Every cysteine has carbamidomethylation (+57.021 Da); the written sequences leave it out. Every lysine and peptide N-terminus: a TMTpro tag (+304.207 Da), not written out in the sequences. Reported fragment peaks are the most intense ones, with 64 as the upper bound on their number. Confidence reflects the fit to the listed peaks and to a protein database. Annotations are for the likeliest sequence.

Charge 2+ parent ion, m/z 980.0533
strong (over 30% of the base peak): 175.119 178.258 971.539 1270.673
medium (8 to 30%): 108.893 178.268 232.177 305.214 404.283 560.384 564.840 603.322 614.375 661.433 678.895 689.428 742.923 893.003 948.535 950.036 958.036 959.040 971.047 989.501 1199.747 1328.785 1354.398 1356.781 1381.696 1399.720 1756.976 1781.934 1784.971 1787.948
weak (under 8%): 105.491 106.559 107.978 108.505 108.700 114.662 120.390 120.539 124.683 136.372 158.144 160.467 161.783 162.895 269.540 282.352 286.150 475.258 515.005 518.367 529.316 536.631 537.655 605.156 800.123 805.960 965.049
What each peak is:
y1: 175.119
y4: 475.258
y5: 603.322
y9: 989.501
y12: 1270.673
y13: 1399.720
b1: 404.283
b2: 560.384
b3: 689.428
b7++: 529.316
b8++: 564.840
b9++: 614.375
b10: 1356.781
b10++: 678.895
b11++: 742.923
b14: 1784.971
b14++: 893.003
y2-NH3: 286.150
y13-H2O: 1381.696
a3: 661.433
a10: 1328.785
prec-H2O++: 971.047
prec-NH3++: 971.539
cleaved tag: 305.214
Possible identities:
#1 VREPAISAVEQTAQR (99%)
Modified residues: only the fixed ones; Explained intensity: 53%; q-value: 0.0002; Organism: Mus musculus; Observed mass: 1958.092 Da; Order not fixed by the main ion series: P4-I6, T12-Q14

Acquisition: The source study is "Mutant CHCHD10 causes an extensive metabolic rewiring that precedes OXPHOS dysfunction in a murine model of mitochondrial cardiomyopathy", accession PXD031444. Biological source: Mus musculus. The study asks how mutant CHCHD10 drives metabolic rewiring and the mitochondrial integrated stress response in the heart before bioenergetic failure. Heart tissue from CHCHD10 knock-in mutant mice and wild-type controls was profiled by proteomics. Conditions of this sample: material: heart. Protease used: trypsin. These are HCD spectra acquired on Orbitrap Fusion Lumos.